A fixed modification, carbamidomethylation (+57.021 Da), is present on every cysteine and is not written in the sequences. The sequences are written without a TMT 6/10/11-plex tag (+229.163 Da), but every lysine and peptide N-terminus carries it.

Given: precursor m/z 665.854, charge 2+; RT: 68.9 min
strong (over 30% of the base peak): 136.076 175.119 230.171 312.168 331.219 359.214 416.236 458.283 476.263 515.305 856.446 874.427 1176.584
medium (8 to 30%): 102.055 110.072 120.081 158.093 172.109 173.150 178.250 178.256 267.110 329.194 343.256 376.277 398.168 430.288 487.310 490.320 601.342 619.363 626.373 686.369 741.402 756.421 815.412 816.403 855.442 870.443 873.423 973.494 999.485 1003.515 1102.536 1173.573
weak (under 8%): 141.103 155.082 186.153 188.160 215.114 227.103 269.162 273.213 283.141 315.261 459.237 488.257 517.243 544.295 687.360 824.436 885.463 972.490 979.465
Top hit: EVPANDFPGR [firm, 99%]
Chemical formula: C56[13C]4H92N15[15N]O18
Theoretical neutral mass: 1329.6880 Da
Backbone bonds with an ion: 6 of 9
Protein: Molybdopterin oxidoreductase (Dhaf_2348, B8FTE5)
Organism: Desulfitobacterium hafniense
Measured neutral mass: 1329.693 Da
Residues the ladder does not order: P3-A4, N5-D6, P8-G9
Ion assignments: 102.055 immonium E; 120.081 immonium F; 158.093 y_1-17; 175.119 y_1; 215.114 y_2-17; 230.171 cleaved tag; 283.141 int PAN; 312.168 y_3-17; 329.194 y_3; 331.219 a_1; 359.214 b_1; 398.168 int PAND; 430.288 a_2; 458.283 b_2; 459.237 y_4-17; 476.263 y_4; 626.373 b_4; 855.442 b_6; 873.423 y_8; 972.490 y_9

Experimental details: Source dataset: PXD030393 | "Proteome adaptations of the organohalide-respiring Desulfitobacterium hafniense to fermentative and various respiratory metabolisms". Sampled organism(s): Desulfitobacterium hafniense DCB-2. Experimental condition: strain: DCB-2; material: cells; extract: OFF-Gel peptide fraction; fraction: 01. The peptides come from proteins digested with trypsin. Acquired on Orbitrap Fusion Lumos with HCD.